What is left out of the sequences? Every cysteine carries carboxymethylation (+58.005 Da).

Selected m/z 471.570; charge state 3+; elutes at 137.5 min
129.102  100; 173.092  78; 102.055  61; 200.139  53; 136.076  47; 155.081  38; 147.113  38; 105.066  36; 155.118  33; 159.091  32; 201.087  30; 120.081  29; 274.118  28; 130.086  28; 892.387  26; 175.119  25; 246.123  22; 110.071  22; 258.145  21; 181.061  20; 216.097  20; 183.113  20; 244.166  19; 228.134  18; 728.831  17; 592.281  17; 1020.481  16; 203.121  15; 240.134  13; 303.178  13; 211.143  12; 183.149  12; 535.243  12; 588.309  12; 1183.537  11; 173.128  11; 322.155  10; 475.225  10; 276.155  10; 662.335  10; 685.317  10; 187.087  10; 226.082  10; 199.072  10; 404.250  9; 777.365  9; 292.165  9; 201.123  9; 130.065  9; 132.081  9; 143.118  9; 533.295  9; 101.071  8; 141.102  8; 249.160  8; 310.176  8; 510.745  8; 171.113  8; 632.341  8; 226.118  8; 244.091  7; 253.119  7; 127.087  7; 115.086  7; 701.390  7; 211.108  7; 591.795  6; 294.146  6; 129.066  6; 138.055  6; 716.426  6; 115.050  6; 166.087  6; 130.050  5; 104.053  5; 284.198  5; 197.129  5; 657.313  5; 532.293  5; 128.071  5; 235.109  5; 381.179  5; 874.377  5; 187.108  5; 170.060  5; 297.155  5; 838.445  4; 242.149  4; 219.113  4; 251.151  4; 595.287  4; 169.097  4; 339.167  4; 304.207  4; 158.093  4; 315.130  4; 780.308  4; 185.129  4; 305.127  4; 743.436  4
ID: VMSQEHLLGDAGR (good, 90%)
PTMs: none; Elemental formula: C58H97N19O20S; Monoisotopic mass: 1411.6878 Da; Bonds covered: 8 of 12; Precursor neutral mass: 1411.688 Da; Order not fixed by the main ion series: S3-E5, G9-D10, A11-G12
Fragment assignments: immonium Q at 101.07, immonium E at 102.06, immonium M at 104.05, immonium H at 110.07, y1-17 at 158.09, y1 at 175.12, a2 at 203.12, y3 at 303.18, y5 at 475.23, y6 at 588.31, y11^2+ at 591.80, y12^2+ at 657.31, y7 at 701.39, y8 at 838.45

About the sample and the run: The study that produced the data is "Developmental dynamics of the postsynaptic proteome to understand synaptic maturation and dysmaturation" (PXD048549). Species listed for the study: Callithrix jacchus and Mus musculus. Recorded for this sample: health: normal; time: adult; extract: postsynaptic density fraction. The protease used was trypsin. The spectra come from Q Exactive HF-X, and fragmentation was by HCD.